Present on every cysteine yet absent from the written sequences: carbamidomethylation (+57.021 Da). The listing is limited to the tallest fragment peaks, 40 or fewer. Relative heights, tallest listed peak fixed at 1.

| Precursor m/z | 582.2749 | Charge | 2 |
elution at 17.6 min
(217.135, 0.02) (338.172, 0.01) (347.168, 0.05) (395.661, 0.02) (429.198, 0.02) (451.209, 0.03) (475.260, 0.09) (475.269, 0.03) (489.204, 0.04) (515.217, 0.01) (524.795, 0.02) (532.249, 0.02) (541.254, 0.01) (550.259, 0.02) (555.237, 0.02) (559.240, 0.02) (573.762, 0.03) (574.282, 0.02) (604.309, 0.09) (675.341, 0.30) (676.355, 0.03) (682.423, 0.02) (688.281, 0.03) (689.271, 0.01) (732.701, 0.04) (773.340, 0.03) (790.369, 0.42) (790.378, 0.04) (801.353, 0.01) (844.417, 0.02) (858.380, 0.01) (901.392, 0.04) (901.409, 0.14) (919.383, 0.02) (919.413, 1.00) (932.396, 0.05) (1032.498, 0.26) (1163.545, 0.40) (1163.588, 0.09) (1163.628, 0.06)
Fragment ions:
217.135,a2
338.172,y6++
347.168,y3
429.198,int. IEDA
451.209,y8-H2O++
475.260,y4
489.204,b4
573.762,precursor-NH3++
604.309,y5
675.341,y6
689.271,b6
773.340,y7-NH3
790.369,y7
901.409,y8-H2O
919.413,y8
932.396,b8
1032.498,y9
Sequence: MIEDAEKDGR
Confidence: 99%
Could also be: n/a
Chemical formula: C46H78N14O19S; Intensity explained: 72%; Backbone bonds with an ion: 8 of 9; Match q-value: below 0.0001; Protein: Pyridoxal-phosphate dependent enzyme (D1631_07835, A0A3M7TI18); Position in protein: 52-61; Taxon: Chryseobacterium nematophagum; Precursor neutral mass: 1162.535 Da; Order not fixed by the main ion series: G9-R10

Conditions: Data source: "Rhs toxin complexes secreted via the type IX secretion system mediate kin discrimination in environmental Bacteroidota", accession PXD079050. The material is from Chryseobacterium nematophagum. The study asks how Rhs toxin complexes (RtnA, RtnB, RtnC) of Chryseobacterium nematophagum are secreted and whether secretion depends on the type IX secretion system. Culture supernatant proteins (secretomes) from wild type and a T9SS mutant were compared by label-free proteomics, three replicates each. Sample conditions: material: culture supernatant (secreted proteins); time: overnight culture; extract: TCA precipitation. Enzymatic digestion was performed using trypsin. Acquisition instrument: timsTOF HT.